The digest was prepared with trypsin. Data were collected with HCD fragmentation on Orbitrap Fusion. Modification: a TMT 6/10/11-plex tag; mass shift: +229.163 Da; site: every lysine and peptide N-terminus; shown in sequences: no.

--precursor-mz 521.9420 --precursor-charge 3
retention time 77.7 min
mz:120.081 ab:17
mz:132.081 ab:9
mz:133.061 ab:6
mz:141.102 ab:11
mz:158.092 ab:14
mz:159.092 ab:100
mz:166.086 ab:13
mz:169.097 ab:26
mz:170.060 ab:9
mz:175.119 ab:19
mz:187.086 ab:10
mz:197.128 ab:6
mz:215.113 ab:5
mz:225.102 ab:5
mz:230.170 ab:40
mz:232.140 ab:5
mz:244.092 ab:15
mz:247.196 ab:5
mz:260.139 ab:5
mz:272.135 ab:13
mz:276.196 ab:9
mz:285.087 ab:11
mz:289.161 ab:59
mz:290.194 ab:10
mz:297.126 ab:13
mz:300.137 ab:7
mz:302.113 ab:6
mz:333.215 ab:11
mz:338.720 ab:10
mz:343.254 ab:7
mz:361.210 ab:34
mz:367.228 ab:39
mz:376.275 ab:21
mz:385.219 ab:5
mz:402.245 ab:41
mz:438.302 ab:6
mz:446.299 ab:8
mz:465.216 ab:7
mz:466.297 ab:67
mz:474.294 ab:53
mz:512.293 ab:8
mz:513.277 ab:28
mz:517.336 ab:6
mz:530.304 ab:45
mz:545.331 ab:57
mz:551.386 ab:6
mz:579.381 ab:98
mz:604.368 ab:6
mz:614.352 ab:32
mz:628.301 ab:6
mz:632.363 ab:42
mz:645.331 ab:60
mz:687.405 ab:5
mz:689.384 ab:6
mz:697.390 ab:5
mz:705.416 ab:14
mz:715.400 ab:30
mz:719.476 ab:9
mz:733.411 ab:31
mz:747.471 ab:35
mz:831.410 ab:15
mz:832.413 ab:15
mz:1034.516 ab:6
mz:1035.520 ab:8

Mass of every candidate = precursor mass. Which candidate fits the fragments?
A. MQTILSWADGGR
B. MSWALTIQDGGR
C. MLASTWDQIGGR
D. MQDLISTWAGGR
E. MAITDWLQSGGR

Best fit: C
Matching b and y ions: 4 for A, 5 for B, 13 for C, 4 for D and 5 for E.

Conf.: 99%
Interpreted peaks:
158.09,y1-NH3+
159.09,Imm-W
175.12,y1+
215.11,y2-NH3+
230.17,whole tag
232.14,y2+
244.09,int DQ
272.14,y3-NH3+
289.16,y3+
302.11,int WD
333.22,a1+
361.21,b1+
385.22,y4-NH3+
402.25,y4+
446.30,a2+
474.29,b2+
513.28,y5-NH3+
517.34,a3+
530.30,y5+
545.33,b3+
604.37,a4+
614.35,b4-H2O+
628.30,y6-NH3+
632.36,b4+
645.33,y6+
705.42,a5+
715.40,b5-H2O+
733.41,b5+
831.41,y7+
832.41,y7+ isotope
1034.52,b7+
1035.52,b7+ isotope